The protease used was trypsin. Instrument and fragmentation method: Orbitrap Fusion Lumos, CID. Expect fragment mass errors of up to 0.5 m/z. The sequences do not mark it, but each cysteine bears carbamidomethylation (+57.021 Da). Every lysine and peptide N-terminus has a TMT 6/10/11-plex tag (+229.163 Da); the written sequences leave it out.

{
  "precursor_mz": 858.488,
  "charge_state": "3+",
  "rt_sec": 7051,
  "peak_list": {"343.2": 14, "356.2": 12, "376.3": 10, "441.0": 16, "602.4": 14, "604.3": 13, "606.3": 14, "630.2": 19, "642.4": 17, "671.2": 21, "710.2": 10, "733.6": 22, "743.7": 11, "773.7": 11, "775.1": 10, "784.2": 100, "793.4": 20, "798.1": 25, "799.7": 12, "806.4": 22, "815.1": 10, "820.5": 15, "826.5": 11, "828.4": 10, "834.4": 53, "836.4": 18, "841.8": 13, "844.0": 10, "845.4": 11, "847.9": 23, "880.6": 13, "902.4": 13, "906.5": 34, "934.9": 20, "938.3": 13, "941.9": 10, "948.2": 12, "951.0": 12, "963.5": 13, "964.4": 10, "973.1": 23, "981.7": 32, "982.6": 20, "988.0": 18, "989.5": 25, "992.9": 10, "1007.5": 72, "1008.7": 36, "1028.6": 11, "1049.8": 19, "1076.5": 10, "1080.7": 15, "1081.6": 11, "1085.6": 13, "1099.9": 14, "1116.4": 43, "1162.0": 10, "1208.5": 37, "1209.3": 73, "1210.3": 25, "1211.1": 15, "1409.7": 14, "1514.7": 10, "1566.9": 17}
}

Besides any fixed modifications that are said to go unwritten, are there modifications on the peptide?
No, none.

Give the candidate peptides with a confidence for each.
LASEYLTPEEMVTFKK
Chance of being right: 99%
Alternatives: none in contention

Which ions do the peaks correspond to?
y9++ 784.2
b7 1007.5
y10++ 834.4
y15++ 1116.4
b7 M+1 1008.7
b6 906.5
y4 981.7
b7-H2O 989.5
y2 733.6
b5 793.4
y4 M+1 982.6
b4 630.2
y9 1566.9
y3++ 441.0
y5 1080.7
a4 602.4
b1 343.2
b15++ 1099.9
y3 880.6
y5 M+1 1081.6
y1 376.3
y9-H2O++ 775.1

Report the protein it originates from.
U4/U6.U5 tri-snRNP-associated protein 1 (SART1, O43290), residues 386 to 401.

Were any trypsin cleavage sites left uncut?
Uncut after K15; total 1.

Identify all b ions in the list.
b1, b4, b5, b6, b7 and b15.

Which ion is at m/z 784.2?
Peak m/z 784.2 -> y9++: the last 9 residues (PEEMVTFKK), charge 2+.